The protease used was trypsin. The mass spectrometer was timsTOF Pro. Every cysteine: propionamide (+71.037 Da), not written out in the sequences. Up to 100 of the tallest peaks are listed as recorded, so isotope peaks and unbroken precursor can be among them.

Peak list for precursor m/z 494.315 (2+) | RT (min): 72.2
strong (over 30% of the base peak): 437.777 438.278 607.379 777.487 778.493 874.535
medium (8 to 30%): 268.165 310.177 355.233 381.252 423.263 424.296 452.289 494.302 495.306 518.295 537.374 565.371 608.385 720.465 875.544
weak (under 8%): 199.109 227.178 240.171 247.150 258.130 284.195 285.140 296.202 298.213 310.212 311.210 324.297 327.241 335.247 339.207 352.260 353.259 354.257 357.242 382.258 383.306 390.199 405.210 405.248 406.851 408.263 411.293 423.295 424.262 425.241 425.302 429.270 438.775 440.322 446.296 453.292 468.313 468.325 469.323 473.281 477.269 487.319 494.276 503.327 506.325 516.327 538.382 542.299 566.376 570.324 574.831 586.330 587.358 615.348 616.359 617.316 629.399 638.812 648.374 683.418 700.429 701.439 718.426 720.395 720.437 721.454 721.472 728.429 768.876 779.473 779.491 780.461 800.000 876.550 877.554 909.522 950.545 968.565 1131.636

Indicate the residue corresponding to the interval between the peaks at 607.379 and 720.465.
The interval measures 113.086 and matches leucine or isoleucine (L/I), residue mass 113.084.

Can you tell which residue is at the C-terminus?
It is lysine (K).

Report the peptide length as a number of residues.
Peptide length = 9 residues.

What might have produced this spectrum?
1) LPGILALYK (almost certain, 99%)

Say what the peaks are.
a3 at 240.171, b3 at 268.165, int GIL at 284.195, int ILA at 298.213, y2 at 310.177, int GILA at 355.233, b4 at 381.252, b4 13C at 382.258, y3-H2O at 405.248, y3 at 423.263, y8++ at 437.777, y8++ 13C at 438.278, int PGILA at 452.289, int PGILA 13C at 453.292, y4-NH3 at 477.269, a6 at 537.374, a6 13C at 538.382, b6 at 565.371, b6 13C at 566.376, y5 at 607.379, y5 13C at 608.385, y6 at 720.465, y6 13C at 721.472, y7 at 777.487, y7 13C at 778.493, y7 13C2 at 779.491, y8 at 874.535, y8 13C at 875.544, y8 13C2 at 876.550, y8 13C3 at 877.554

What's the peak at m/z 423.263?
You are looking at y3 at m/z 423.263, which corresponds to the last 3 residues (LYK), charge 1+.

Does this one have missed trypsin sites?
None.